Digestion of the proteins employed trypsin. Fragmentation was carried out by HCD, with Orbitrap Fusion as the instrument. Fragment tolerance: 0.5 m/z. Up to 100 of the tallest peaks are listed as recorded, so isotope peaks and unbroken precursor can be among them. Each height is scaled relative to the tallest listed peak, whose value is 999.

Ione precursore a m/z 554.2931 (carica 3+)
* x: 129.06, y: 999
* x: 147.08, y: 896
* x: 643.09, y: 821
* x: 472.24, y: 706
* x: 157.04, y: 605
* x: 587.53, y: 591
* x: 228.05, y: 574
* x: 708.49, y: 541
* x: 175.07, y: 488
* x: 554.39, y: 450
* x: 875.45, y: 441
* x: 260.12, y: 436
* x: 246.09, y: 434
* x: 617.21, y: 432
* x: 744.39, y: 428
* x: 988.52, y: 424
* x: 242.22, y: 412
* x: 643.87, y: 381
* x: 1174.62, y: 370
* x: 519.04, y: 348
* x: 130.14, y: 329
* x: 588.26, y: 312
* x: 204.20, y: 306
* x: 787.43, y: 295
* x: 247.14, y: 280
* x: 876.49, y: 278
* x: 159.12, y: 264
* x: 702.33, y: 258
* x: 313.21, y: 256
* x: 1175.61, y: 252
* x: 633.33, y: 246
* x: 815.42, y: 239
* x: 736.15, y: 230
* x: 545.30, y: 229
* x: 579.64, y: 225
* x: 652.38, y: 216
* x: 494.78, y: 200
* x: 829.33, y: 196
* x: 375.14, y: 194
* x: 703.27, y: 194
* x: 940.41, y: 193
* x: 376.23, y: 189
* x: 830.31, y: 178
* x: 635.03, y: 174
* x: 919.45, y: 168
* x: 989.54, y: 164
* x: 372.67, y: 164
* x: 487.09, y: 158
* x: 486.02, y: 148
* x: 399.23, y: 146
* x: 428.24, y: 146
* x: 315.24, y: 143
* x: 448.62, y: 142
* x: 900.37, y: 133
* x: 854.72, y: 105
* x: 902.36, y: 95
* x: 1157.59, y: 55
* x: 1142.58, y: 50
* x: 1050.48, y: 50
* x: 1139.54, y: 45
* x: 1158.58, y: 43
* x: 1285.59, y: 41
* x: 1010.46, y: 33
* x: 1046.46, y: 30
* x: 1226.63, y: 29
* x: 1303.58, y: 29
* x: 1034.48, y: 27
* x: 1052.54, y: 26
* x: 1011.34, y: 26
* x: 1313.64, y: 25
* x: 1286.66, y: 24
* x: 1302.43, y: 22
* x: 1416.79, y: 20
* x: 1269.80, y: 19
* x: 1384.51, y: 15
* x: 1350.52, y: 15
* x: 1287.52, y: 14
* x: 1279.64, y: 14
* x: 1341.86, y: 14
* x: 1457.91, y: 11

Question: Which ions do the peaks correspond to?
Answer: 129.06: y1-H2O, 147.08: y1, 157.04: b2-H2O, 159.12: immonium W, 175.07: b2, 204.20: y2, 228.05: b3-H2O, 246.09: b3, 372.67: y7-NH3^2 or y7-H2O^2, 376.23: y4, 494.78: y9^2, 579.64: b10^2, 587.53: y10^2, 633.33: y6, 643.09: b11^2 or y11-H2O^2, 708.49: y12^2, 744.39: y13^2, 787.43: y14^2, 875.45: y8, 876.49: y8 M+1, 900.37: b8, 988.52: y9, 989.54: y9 M+1, 1010.46: b9-H2O, 1011.34: b9-H2O M+1, 1139.54: b10-H2O, 1157.59: b10, 1158.58: b10 M+1, 1174.62: y10, 1175.61: y10 M+1, 1285.59: b11, 1286.66: b11 M+1

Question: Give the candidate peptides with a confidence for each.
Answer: SSALQWLNKEQTAGK
Match probability: 99%

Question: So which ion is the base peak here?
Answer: The peak at m/z 129.06 comes from y1-H2O, that is, the last residue (K), charge 1+ after loss of water.

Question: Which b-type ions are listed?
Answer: b2, b3, b8, b10 and b11.

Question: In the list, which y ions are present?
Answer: y1, y2, y4, y6, y8, y9, y10, y12, y13 and y14.

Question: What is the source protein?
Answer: Leukotriene A-4 hydrolase (lta4h.L, Q6IP81), residues 109 to 123.